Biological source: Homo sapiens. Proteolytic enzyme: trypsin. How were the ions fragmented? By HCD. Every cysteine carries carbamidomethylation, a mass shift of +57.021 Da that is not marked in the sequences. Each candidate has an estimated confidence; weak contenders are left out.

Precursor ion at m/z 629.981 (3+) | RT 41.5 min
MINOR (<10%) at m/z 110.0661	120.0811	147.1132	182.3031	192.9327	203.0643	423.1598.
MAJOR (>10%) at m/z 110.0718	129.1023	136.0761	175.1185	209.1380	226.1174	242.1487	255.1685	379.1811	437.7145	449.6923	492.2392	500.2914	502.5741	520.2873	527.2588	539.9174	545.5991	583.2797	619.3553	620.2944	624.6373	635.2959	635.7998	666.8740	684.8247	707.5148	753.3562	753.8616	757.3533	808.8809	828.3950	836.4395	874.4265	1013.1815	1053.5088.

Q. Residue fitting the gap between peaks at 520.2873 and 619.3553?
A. With a residue mass of 99.0684, valine (V) matches the gap of 99.0680.

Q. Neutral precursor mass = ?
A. Result 1886.921 Da; calc: (m/z − 1.00728) × 3.

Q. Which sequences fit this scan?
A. (ac)-VLQHVSEPQAHQESTR
Estimated probability: 99%
Close rivals: none

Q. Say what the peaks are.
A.
527.2588  y9++
110.0718  immonium H
753.8616  y13++ 13C
684.8247  y12++
753.3562  y13++
1053.5088  y9
520.2873  b4
502.5741  y13+++
620.2944  y5
757.3533  y6
379.1811  y6++
255.1685  b2
808.8809  y14-NH3++
828.3950  y7
635.2959  y11++
242.1487  int. LQ
492.2392  y4
619.3553  b5
226.1174  int. PQ
175.1185  y1